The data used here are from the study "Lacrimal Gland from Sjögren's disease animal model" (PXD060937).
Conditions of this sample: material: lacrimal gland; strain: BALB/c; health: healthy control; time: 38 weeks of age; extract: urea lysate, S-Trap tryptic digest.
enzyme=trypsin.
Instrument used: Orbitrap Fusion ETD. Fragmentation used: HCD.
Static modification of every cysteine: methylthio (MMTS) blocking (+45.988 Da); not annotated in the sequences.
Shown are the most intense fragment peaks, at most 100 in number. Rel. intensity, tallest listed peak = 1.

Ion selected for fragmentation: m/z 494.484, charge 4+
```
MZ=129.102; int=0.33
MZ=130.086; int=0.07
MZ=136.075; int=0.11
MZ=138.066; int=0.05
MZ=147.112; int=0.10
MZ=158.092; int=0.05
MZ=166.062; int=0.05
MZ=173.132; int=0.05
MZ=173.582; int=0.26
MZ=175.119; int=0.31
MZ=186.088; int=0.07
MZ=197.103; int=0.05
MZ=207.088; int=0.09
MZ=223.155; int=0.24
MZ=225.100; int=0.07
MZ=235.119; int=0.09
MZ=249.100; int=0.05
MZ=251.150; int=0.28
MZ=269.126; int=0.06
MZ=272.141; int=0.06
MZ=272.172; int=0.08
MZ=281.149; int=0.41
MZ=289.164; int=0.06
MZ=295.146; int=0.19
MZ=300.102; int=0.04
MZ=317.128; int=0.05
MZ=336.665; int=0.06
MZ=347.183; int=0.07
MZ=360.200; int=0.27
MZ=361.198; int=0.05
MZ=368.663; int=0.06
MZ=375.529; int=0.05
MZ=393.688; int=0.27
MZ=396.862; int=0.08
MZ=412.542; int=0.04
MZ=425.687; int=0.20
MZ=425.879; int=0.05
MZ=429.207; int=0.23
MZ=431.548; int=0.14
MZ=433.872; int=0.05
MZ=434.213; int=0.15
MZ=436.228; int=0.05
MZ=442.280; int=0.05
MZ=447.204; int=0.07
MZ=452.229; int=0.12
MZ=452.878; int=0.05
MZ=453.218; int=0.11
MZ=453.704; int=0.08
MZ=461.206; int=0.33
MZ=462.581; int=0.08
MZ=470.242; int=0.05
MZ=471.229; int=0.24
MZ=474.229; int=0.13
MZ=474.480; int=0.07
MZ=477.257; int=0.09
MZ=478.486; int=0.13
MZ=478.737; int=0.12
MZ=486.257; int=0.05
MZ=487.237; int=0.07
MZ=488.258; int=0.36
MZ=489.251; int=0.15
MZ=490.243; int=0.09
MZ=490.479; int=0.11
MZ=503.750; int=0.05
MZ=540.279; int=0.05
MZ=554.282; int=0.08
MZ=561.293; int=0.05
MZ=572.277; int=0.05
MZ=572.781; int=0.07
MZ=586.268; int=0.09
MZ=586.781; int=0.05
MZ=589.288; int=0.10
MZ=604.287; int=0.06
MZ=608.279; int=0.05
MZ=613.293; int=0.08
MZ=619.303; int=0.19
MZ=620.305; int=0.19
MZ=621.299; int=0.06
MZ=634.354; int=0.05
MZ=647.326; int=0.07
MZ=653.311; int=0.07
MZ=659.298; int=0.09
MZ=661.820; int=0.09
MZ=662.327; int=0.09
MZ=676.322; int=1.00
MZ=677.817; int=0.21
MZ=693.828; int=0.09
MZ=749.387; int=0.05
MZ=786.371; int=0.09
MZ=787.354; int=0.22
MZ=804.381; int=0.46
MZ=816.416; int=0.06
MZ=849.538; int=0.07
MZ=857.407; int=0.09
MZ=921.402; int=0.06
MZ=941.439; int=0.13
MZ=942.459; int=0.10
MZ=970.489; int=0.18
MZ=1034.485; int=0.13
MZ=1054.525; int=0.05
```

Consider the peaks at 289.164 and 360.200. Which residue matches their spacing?
A residue mass of 71.037, that of alanine (A), matches the observed gap of 71.036.

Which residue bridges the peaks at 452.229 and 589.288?
That is a gap of 137.059, so it matches histidine (H) (residue mass 137.059).

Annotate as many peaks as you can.
y(1)+ +R (175.119), y(2)+ +N (289.164), y(3)+ +A (360.200), y(4)+ +Q (488.258), y(5)+ +M (619.303), y(6)+ +G (676.322), y(7)+ +Q (804.381), y(8)+ +H (941.439), y(8)++ (471.229), y(9)+ +L (1054.525), y(11)++ +NA (620.305), y(12)++ +M(ox) (693.828), y(16)+++ (613.293), b(2)+ +HL (251.150), b(4)+ +NS (452.229), b(5)+ +H (589.288), b(5)++ (295.146), b(5)+++ (197.103), b(6)++ +M(ox) (368.663), b(7)++ +N (425.687), b(8)+ +A (921.402), b(8)++ (461.206), b(9)+ +L (1034.485), b(10)++ +H (586.268), b(11)+++ +Q (433.872), b(12)+++ +G (452.878), y(1)-NH3+ (158.092), y(6)-NH3+ (659.298), y(7)-NH3+ (787.354), b(3)-H2O+ (347.183), b(4)-H2O+ (434.213), b(7)-CH4SO+ (786.371), b(8)-CH4SO+ (857.407), b(9)-CH4SO+ (970.489), a(2)+ (223.155), a(5)+ (561.293), precursor-CH4SO++++ (478.486), int NA (186.088), int SH-H2O (207.088), int SH (225.100), int QGM (317.128), precursor-CH4SO++++ 13C (478.737)

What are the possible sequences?
HLNSHM(ox)NALHQGMQANR
Chance of being right: 0.99

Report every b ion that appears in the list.
b2, b4, b5, b6, b7, b8, b9, b10, b11 and b12.

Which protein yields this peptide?
Glucose-6-phosphate 1-dehydrogenase X (G6pdx, Q00612), residues 120 to 136.

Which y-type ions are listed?
y1, y2, y3, y4, y5, y6, y7, y8, y9, y11, y12 and y16.

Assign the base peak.
The ion observed at m/z 676.322 is y(6)+. It represents the last 6 residues (GMQANR), charge 1+.